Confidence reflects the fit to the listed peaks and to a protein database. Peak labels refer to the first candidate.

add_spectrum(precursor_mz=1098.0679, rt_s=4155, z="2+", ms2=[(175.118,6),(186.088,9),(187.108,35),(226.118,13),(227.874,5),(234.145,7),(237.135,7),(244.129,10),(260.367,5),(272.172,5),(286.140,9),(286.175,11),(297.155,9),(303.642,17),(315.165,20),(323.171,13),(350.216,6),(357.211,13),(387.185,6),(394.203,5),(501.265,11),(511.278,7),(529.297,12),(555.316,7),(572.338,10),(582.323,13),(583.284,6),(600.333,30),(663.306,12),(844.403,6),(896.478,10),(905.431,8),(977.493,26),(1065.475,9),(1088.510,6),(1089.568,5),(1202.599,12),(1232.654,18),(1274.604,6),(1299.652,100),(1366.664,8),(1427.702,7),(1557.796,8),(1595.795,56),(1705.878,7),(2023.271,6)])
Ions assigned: y(11) = 1299.652, y(15) = 1595.795, b(6) = 600.333, y(8) = 977.493, int ATAA = 315.165, int PPQ = 323.171, int PQ = 226.118, b(3) = 357.211, b(6)-H2O = 582.323, y(10) = 1202.599, int PPQPQD = 663.306, b(5) = 529.297, b(2) = 286.175, int ATA = 244.129, b(10) = 896.478, a(6) = 572.338, int APAG = 297.155, y(13) = 1427.702
Top candidate: VK(+58.01)ATAAPAGAPPQPQDLEFTK
Est. probability: 0.40
Other candidates: none of these (confidence 0.60)

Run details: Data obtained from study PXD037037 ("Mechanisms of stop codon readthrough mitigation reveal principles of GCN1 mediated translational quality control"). Species listed for the study: Caenorhabditis elegans and Homo sapiens. For digestion, trypsin was used. The instrument in this experiment was Q Exactive HF; ions were fragmented by HCD.